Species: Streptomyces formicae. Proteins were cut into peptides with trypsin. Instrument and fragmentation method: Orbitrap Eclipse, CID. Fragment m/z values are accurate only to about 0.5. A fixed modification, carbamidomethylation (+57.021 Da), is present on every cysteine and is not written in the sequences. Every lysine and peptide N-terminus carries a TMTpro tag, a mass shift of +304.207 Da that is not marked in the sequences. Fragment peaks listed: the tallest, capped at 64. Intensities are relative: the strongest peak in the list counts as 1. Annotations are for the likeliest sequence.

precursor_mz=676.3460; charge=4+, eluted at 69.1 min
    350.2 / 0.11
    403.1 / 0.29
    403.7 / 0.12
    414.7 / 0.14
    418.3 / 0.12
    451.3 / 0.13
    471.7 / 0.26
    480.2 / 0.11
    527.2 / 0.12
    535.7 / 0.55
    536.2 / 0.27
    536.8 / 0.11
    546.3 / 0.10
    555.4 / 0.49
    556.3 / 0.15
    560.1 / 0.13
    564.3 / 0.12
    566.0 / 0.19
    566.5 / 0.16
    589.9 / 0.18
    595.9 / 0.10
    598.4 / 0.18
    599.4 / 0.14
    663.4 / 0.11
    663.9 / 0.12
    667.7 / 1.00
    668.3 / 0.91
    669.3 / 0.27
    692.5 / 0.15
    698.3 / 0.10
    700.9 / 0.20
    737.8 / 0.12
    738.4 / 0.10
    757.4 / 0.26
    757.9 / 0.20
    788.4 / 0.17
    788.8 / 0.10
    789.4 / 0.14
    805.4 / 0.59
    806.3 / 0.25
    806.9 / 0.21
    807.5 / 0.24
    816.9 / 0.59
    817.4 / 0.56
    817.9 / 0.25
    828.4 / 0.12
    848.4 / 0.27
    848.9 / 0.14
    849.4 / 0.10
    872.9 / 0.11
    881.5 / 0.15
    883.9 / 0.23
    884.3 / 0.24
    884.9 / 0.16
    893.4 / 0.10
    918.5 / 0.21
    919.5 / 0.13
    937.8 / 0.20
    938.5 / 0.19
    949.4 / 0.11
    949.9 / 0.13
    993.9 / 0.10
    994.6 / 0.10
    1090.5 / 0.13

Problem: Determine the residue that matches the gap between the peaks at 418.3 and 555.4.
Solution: For a gap of 137.1, the match is histidine (H), with residue mass 137.1.

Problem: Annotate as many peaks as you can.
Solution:
  414.7 b5 2+
  418.3 b1
  471.7 b6 2+
  535.7 b7 2+
  555.4 b2
  556.3 b2 13C
  564.3 b8 2+
  668.3 y5
  669.3 y5 13C
  700.9 b11 2+
  737.8 y13 2+
  757.4 b12 2+
  788.4 y14 2+ or y6-NH3
  805.4 y6
  806.3 y6 13C
  806.9 b13 2+
  816.9 y15 2+
  828.4 b5
  918.5 y7
  919.5 y7 13C
  1090.5 y9

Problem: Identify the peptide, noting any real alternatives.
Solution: LHGSENQGTDGLVTAIHGSYWR, probability 99%

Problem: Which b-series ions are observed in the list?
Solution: b1, b2, b5, b6, b7, b8, b11, b12 and b13.